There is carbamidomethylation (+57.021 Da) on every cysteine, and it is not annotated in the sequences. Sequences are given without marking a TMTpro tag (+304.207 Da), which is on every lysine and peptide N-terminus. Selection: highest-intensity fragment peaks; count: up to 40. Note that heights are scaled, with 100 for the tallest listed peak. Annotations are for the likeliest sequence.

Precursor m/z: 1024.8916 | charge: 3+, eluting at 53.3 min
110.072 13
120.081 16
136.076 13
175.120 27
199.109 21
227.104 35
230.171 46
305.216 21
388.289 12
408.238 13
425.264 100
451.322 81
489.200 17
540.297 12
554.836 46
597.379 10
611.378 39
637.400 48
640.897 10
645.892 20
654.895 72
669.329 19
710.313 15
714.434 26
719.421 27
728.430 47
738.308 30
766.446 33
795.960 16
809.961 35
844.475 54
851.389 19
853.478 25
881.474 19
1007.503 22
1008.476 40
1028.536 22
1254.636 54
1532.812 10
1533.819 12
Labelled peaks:
y1 451.322
y2 637.400
y3 766.446
y4 881.474
y5 1028.536
y7 1254.636
b4++ 554.836
b5++ 611.378
b6++ 654.895
b7++ 728.430
b8++ 809.961
b9++ 853.478
b6-H2O++ 645.892
b7-H2O++ 719.421
b9-H2O++ 844.475
internal PE-CO 199.109
internal PE 227.104
internal PEFD 489.200
F immonium 120.081
Y immonium 136.076
whole tag 305.216
Call: NKQELSFYSIPEFDEWK
Probability: 0.99
Not ruled out: none found
Mods: only the fixed ones
Molecular formula: C125[13C]21H217N25[15N]6O40
Theoretical neutral mass: 3071.6426 Da
Precursor mass error: +3.4 ppm
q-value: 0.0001
Observed mass: 3071.653 Da

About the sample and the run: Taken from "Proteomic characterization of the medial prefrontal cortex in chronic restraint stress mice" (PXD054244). organism=Mus musculus. Medial prefrontal cortex lysed in SDS buffer with protease inhibitors, reduced with DTT, alkylated with iodoacetamide, acetone precipitated, digested, TMT labelled; LC-MS/MS on Orbitrap Fusion Lumos. Recorded for this sample: material: medial prefrontal cortex. Enzymatic digestion was performed using trypsin. The mass spectrometer was Orbitrap Fusion Lumos.